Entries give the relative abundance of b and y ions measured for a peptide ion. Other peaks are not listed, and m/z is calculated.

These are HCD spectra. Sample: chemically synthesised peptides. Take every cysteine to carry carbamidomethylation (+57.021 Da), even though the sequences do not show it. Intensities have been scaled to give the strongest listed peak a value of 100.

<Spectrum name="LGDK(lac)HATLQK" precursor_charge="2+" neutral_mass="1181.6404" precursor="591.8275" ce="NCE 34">
<mzs>147.11 171.11 275.17 286.14 312.16 347.68 349.20 388.26 398.20 449.26 454.75 486.26 489.30 506.77 518.77 535.29 560.34 623.31 694.35 697.40 795.40 897.52 908.48 1012.54 1036.54 1069.56</mzs>
<intensities>67 14 32 12 1 2 7 24 15 51 7 14 40 30 7 100 63 39 46 75 71 19 56 18 37 33</intensities>
<ion>"y1" "b2" "y2" "b3" "b5^2+" "b6^2+" "y6^2+" "y3" "b7^2+" "y7^2+" "b8^2+" "b4" "y4" "y8^2+" "b9^2+" "y9^2+" "y5" "b5" "b6" "y6" "b7" "y7" "b8" "y8" "b9" "y9"</ion>
</Spectrum>

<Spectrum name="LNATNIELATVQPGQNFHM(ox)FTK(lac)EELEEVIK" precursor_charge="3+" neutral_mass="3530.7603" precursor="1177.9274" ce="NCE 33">
<mzs>147.11 228.13 260.20 299.17 359.27 400.22 488.31 514.26 617.35 627.35 730.43 756.39 792.40 859.48 869.47 988.52 1132.55 1332.15 1436.75 1583.79 1720.85</mzs>
<intensities>33 100 42 42 20 27 28 36 21 40 13 14 9 11 11 11 67 11 12 16 12</intensities>
<ion>"y1" "b2" "y2" "b3" "y3" "b4" "y4" "b5" "y5" "b6" "y6" "b7" "y12^2+" "y7" "b8" "y8" "y18^2+" "y22^2+" "y11" "y12" "y13"</ion>
</Spectrum>

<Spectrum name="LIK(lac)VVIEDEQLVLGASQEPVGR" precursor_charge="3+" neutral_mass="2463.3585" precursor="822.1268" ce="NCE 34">
<mzs>175.12 227.18 232.14 427.29 428.26 491.79 526.36 557.30 625.43 676.89 685.36 738.51 772.39 843.43 867.55 900.45 982.58 1013.54 1111.62 1112.61 1225.69 1239.68 1352.77 1353.75</mzs>
<intensities>24 5 7 30 34 3 21 15 32 3 17 18 27 23 12 100 13 66 10 25 6 13 4 4</intensities>
<ion>"y1" "b2" "y2" "b3" "y4" "b8^2+" "b4" "y5" "b5" "b11^2+" "y6" "b6" "y7" "y8" "b7" "y9" "b8" "y10" "b9" "y11" "y12" "b10" "b11" "y13"</ion>
</Spectrum>

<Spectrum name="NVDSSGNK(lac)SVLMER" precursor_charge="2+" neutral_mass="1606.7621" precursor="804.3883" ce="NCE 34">
<mzs>175.12 214.12 304.16 329.15 416.18 435.20 467.75 503.21 548.29 647.35 674.27 734.39 874.39 934.50 1048.55 1105.57 1192.60 1279.63 1394.66</mzs>
<intensities>25 40 16 15 3 32 1 1 37 17 1 49 3 24 17 49 46 53 100</intensities>
<ion>"y1" "b2" "y2" "b3" "b4" "y3" "y7^2+" "b5" "y4" "y5" "b7" "y6" "b8" "y7" "y8" "y9" "y10" "y11" "y12"</ion>
</Spectrum>